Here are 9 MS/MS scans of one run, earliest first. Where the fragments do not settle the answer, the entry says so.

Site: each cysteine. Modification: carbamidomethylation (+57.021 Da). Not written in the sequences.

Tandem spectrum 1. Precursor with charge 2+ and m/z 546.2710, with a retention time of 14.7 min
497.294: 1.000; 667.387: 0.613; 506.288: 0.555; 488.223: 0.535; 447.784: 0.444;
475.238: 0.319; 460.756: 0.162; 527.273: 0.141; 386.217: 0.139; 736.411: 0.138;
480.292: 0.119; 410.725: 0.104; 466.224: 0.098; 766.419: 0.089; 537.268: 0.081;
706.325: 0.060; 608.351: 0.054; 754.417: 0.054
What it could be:
1. TRS[Phospho]PALPGGR (moderate, 80%)
2. T[Phospho]RSPALPGGR (very low, 10%)
The fragments leave the site open.
Organism: Homo sapiens
Neutral mass: 1090.527 Da
Fragment matches for the first candidate: y4 = 386.22, parent-H2O++ = 537.27, b6-H3PO4 = 608.35, y7 = 667.39, b6 = 706.33, y8-H3PO4 = 736.41

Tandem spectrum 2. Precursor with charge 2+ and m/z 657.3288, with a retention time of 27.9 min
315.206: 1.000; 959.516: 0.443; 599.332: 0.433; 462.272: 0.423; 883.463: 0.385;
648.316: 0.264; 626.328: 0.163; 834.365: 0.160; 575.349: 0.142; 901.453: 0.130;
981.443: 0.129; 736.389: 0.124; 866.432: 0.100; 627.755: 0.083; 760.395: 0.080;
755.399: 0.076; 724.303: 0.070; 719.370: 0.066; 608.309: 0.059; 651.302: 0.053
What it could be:
1. QKS[Phospho]DTVLFPAK (low, 55%)
2. QKSDT[Phospho]VLFPAK (very low, 35%)
The fragments leave the site open.
Organism: Homo sapiens
Neutral mass: 1312.643 Da
Fragment matches for the first candidate: y3 = 315.21, y4 = 462.27, y5 = 575.35, parent-H2O++ = 648.32, b7-H2O = 834.37, y9-H3PO4 = 959.52, b8-H2O = 981.44

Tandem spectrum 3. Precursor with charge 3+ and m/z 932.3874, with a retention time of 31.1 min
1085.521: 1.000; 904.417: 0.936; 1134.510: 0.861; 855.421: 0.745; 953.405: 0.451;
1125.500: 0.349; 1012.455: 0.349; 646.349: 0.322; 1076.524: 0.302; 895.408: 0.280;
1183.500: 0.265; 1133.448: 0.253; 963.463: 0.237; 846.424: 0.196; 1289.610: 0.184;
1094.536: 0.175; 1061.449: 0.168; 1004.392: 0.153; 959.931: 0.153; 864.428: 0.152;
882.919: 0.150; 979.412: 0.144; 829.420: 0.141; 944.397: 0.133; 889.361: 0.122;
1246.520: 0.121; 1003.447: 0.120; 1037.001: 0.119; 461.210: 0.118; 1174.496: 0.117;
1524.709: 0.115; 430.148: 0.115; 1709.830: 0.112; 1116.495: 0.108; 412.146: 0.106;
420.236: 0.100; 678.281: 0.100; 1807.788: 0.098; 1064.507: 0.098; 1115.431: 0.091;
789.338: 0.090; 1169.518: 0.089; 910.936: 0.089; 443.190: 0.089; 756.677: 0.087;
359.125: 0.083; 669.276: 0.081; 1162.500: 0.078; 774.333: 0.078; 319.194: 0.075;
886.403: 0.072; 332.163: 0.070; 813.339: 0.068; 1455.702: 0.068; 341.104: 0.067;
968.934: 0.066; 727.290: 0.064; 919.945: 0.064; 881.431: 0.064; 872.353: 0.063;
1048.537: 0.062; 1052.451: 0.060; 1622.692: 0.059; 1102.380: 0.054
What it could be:
1. GEGDAPFSEPGTTSTQRPS[Phospho]S[Phospho]PETATK (low, 60%)
2. GEGDAPFSEPGTTS[Phospho]TQRPSS[Phospho]PETATK (very low, 10%)
3. GEGDAPFSEPGTTST[Phospho]QRPSS[Phospho]PETATK (very low, 5%)
4. GEGDAPFSEPGTT[Phospho]STQRPSS[Phospho]PETATK (very low, 5%)
The fragments leave the site open.
Organism: Homo sapiens
Neutral mass: 2794.140 Da
Fragment matches for the first candidate: y3 = 319.19, internal PFS = 332.16, b4-H2O = 341.10, b4 = 359.13, b5-H2O = 412.15, b5 = 430.15, y6 = 646.35, y7 = 813.34, b9-H2O = 872.35, y17-H3PO4++ = 904.42, y17-H2O++ = 944.40, y17++ = 953.41, y18-H3PO4++ = 968.93, y9-H3PO4 = 979.41, y19-H3PO4++ = 1012.46, y19-H2O++ = 1052.45, y19++ = 1061.45, b21-NH3++ = 1115.43, y21-H3PO4++ = 1134.51, y21-H2O++ = 1174.50, y21++ = 1183.50, b13 = 1246.52, y17-H3PO4 = 1807.79

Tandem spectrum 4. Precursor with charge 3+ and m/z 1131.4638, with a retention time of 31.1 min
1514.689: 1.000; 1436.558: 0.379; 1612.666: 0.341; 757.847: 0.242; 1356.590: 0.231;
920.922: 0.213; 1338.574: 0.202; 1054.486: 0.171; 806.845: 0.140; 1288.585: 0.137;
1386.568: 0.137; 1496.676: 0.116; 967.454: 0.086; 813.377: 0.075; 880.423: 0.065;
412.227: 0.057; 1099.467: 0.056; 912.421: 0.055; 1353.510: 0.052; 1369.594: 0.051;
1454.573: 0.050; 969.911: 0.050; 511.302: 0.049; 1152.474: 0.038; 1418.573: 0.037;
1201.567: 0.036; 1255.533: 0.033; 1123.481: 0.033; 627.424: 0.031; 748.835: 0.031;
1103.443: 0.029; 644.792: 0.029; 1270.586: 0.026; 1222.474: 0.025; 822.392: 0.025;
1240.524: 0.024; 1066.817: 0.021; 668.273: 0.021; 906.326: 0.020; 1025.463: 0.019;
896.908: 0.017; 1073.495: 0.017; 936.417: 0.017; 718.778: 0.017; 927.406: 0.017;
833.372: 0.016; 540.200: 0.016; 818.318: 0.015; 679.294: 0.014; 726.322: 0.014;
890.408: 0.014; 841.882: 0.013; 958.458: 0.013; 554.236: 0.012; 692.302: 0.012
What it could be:
1. T[Phospho]NSDSALHQSTMTPTQPESFSSGS[Phospho]QDVHQK (very low, 25%)
2. TNS[Phospho]DSALHQSTMTPTQPESFSSGS[Phospho]QDVHQK (very low, 20%)
3. TNSDS[Phospho]ALHQSTMTPTQPESFSSGS[Phospho]QDVHQK (very low, 15%)
4. T[Phospho]NSDSALHQSTMTPTQPESFSS[Phospho]GSQDVHQK (very low, 10%)
The fragments leave the site open.
Neutral mass: 3391.370 Da
Fragment matches for the first candidate: y3 = 412.23, y4 = 511.30, y12-H3PO4++ = 644.79, b13-H2O++ = 718.78, y14-H3PO4++ = 757.85, y14++ = 806.85, b15-NH3++ = 818.32, b16-H3PO4++ = 841.88, y8-H3PO4 = 880.42, b17-H3PO4++ = 890.41, b8 = 906.33, y17-H3PO4++ = 920.92, b9-H3PO4 = 936.42, y9-H3PO4 = 967.45, y17++ = 969.91, y10-H3PO4 = 1054.49, y10 = 1152.47, y11-H3PO4 = 1201.57, b11 = 1222.47, b12-H3PO4 = 1255.53, y12-H3PO4 = 1288.59, b12 = 1353.51, b13-H3PO4 = 1356.59, y12 = 1386.57, b13-H2O = 1436.56, b13 = 1454.57, y14-H3PO4 = 1514.69, y14 = 1612.67

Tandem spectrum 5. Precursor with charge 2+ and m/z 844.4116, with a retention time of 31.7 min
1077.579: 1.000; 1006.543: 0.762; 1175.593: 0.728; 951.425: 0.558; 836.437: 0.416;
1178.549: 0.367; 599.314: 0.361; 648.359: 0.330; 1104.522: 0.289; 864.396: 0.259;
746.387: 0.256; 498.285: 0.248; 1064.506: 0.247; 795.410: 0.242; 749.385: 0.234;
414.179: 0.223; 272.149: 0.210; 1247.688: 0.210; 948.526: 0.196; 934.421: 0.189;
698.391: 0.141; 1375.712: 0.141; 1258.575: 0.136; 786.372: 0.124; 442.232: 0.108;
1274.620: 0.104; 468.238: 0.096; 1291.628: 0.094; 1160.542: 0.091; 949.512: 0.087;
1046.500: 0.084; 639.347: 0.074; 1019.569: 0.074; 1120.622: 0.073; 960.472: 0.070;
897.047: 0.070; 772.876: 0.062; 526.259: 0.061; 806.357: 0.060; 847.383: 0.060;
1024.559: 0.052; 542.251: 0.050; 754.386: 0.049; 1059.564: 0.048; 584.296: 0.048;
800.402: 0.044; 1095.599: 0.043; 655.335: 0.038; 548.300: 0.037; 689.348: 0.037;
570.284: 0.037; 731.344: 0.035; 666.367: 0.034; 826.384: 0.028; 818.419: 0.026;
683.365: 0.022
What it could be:
1. AEAAAVAGLST[Phospho]PGSLHR (low, 55%)
2. AEAAAVAGLSTPGS[Phospho]LHR (low, 45%)
The fragments leave the site open.
Organism: Homo sapiens
Neutral mass: 1686.809 Da
Fragment matches for the first candidate: b7 = 584.30, y6-H2O = 648.36, y6 = 666.37, parent-H3PO4++ = 795.41, y8-H3PO4 = 836.44, y7 = 847.38, y8 = 934.42, y9-H3PO4 = 949.51, y10-H3PO4 = 1006.54, y11-H3PO4 = 1077.58, y10 = 1104.52, y13-H3PO4 = 1247.69, y12 = 1274.62

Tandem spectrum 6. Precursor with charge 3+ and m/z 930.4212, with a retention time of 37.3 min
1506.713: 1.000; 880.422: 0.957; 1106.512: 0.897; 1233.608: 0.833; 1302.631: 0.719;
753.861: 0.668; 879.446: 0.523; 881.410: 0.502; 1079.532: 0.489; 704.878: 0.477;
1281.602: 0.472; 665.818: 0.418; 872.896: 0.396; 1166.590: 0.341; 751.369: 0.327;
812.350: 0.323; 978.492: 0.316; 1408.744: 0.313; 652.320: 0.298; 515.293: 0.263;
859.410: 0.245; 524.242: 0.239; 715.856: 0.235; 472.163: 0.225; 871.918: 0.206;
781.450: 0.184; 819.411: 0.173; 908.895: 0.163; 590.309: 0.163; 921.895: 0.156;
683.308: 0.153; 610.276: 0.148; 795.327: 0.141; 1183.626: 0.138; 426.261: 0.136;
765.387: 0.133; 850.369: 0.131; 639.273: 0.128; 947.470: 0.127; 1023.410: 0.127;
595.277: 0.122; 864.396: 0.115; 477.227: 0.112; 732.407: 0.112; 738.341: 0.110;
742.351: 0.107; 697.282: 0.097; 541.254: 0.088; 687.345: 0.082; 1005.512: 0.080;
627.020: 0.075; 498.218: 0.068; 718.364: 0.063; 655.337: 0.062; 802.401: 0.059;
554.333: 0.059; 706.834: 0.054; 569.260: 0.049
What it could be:
1. NNDQPQSANANEPQDSTVNLQS[Phospho]PLK (high, 90%)
Chemical formula: C110H178N35O48P
Share of listed intensity explained: 36%
Backbone bonds with an ion: 9 of 24
Organism: Homo sapiens
Neutral mass: 2788.242 Da
Fragment matches: y4 = 524.24, y5-H3PO4 = 554.33, b6 = 697.28, y13-H3PO4++ = 704.88, y13++ = 753.86, y6 = 765.39, y7-H3PO4 = 781.45, y7 = 879.45, y8 = 978.49, b10-NH3 = 1023.41, y9 = 1079.53, y10 = 1166.59, y11-H3PO4 = 1183.63, y11 = 1281.60, y13-H3PO4 = 1408.74, y13 = 1506.71

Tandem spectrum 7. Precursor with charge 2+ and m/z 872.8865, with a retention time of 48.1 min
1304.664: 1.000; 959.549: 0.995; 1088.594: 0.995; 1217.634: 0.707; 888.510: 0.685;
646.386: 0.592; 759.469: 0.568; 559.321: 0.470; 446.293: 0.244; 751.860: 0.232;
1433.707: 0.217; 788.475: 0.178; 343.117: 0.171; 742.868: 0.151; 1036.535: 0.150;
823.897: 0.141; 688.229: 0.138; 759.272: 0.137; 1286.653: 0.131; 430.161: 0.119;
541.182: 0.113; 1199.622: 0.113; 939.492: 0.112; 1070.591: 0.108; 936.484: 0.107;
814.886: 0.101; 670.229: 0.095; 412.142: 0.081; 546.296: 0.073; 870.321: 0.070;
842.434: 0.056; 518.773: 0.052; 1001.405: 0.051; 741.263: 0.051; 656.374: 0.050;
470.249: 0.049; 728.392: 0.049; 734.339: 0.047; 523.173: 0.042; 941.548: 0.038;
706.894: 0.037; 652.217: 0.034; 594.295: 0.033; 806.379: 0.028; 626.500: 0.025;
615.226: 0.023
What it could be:
1. SGS[Phospho]ESEEAELSLSLAR (low, 55%)
2. S[Phospho]GSESEEAELSLSLAR (low, 40%)
The fragments leave the site open.
Organism: Homo sapiens
Neutral mass: 1743.758 Da
Fragment matches for the first candidate: y6 = 646.39, y14-H3PO4++ = 751.86, b8-H3PO4 = 759.27, y7 = 759.47, parent-H3PO4++ = 823.90, y8 = 888.51, y9 = 959.55, b10-H3PO4 = 1001.41, y10 = 1088.59, y11-H2O = 1199.62, y11 = 1217.63, y12-H2O = 1286.65, y12 = 1304.66, y13 = 1433.71

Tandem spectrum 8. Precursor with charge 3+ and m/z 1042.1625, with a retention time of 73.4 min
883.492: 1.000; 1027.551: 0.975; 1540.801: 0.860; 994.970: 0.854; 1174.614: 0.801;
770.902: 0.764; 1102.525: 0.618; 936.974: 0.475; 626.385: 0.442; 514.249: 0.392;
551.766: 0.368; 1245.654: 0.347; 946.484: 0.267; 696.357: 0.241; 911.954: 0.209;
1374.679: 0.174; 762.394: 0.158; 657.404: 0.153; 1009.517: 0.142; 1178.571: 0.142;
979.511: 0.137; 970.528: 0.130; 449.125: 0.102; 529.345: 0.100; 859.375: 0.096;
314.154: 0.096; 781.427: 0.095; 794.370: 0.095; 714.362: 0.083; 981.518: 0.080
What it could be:
1. ALEEALSIQT[Phospho]PPSS[Phospho]PPTAFGSPEGAGALLR (moderate, 75%)
2. ALEEALSIQT[Phospho]PPS[Phospho]SPPTAFGSPEGAGALLR (very low, 10%)
3. ALEEALS[Phospho]IQTPPSS[Phospho]PPTAFGSPEGAGALLR (very low, 5%)
The fragments leave the site open.
Organism: Homo sapiens
Neutral mass: 3123.466 Da
Fragment matches for the first candidate: b5 = 514.25, y5 = 529.35, y7 = 657.40, b7-H2O = 696.36, b7 = 714.36, y16-NH3++ = 762.39, y16++ = 770.90, y9 = 883.49, y10 = 970.53, y20++ = 994.97, y11 = 1027.55, y12 = 1174.61, y13 = 1245.65, y16 = 1540.80

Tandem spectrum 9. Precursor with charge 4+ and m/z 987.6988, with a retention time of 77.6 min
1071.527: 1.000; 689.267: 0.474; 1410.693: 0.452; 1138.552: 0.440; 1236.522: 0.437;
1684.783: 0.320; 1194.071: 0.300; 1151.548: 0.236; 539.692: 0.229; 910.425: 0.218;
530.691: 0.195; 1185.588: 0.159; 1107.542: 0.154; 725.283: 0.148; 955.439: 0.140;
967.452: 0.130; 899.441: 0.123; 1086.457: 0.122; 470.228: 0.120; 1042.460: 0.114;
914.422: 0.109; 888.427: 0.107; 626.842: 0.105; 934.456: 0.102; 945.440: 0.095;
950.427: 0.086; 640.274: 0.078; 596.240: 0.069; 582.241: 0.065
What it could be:
1. KHS[Phospho]DNEAESIADALSSTSNILASEFFEEEKQESPK (very low, 35%)
2. KHSDNEAES[Phospho]IADALSSTSNILASEFFEEEKQESPK (very low, 20%)
The fragments leave the site open.
Neutral mass: 3946.766 Da
Fragment matches for the first candidate: b9-H2O++ = 530.69, b9++ = 539.69, b10++ = 596.24, b12-H3PO4++ = 640.27, b12++ = 689.27, y15++ = 899.44, y21++ = 1194.07, y14 = 1684.78

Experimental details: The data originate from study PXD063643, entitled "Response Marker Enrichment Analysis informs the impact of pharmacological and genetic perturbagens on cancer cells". The sample is from Homo sapiens. This study builds and validates an enrichment method, Response Marker Enrichment Analysis, for inferring the effects of drugs on cancer cells from proteomics data. In this phosphoproteomics set, three acute myeloid leukaemia cell lines (P31/FUJ, MV4-11, HL-60) were treated with cytarabine for 2, 6 or 24 hours or left as controls, in triplicate, to build compound activity marker signatures. The sample: strain: P31/FUJ; material: acute myeloid leukaemia cell line cells; health: acute myeloid leukaemia; treatment: cytarabine; dose: 2 µM; time: 24 h; extract: phosphopeptide enrichment (TiO2). Proteins were digested with trypsin. Instrument of acquisition: Q Exactive.